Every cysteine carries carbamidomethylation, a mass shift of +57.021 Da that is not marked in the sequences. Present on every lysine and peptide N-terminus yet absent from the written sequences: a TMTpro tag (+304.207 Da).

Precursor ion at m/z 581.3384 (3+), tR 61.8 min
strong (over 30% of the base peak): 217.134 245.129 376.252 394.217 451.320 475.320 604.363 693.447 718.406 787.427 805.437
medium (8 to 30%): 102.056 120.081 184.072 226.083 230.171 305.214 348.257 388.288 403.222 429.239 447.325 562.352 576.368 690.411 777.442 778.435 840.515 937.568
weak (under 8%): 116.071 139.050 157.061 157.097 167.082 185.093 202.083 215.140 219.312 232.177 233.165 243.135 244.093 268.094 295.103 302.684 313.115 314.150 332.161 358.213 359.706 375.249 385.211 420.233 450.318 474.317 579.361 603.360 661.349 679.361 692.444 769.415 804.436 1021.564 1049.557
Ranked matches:
* AVENSPFLEK (99%)
Modified residues: only the fixed ones
Elemental formula: C67[13C]14H130N14[15N]4O23
Calculated monoisotopic mass: 1740.9907 Da
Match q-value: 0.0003
Precursor neutral mass: 1740.993 Da
Order taken from the database: L8-E9
Peaks accounted for:
| m/z | ion |
|---|---|
| 451.320 | y1 |
| 693.447 | y3 |
| 840.515 | y4 |
| 937.568 | y5 |
| 376.252 | b1 |
| 475.320 | b2 |
| 604.363 | b3 |
| 718.406 | b4 |
| 805.437 | b5 |
| 1049.557 | b7 |
| 562.352 | y2-18 |
| 787.427 | b5-18 |
| 348.257 | a1 |
| 447.325 | a2 |
| 576.368 | a3 |
| 690.411 | a4 |
| 777.442 | a5 |
| 1021.564 | a7 |
| 157.097 | internal SP-28 |
| 167.082 | internal SP-18 |
| 184.072 | internal NS-18 |
| 185.093 | internal SP |
| 202.083 | internal NS |
| 215.140 | internal LE-28 |
| 217.134 | internal PF-28 |
| 226.083 | internal EN-18 |
| 243.135 | internal LE |
| 244.093 | internal EN |
| 245.129 | internal PF |
| 314.150 | internal SPF-18 |
| 332.161 | internal SPF |
| 358.213 | internal PFL |
| 102.056 | imm(E) |
| 120.081 | imm(F) |
| 305.214 | tag ion |

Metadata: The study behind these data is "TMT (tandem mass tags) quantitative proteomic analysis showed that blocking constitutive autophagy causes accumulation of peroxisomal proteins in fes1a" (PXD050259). Species sampled: Arabidopsis thaliana. Experimental condition: material: seedlings; medium: MS solid medium. The peptides come from proteins digested with trypsin. Recorded with HCD fragmentation (instrument: Q Exactive HF).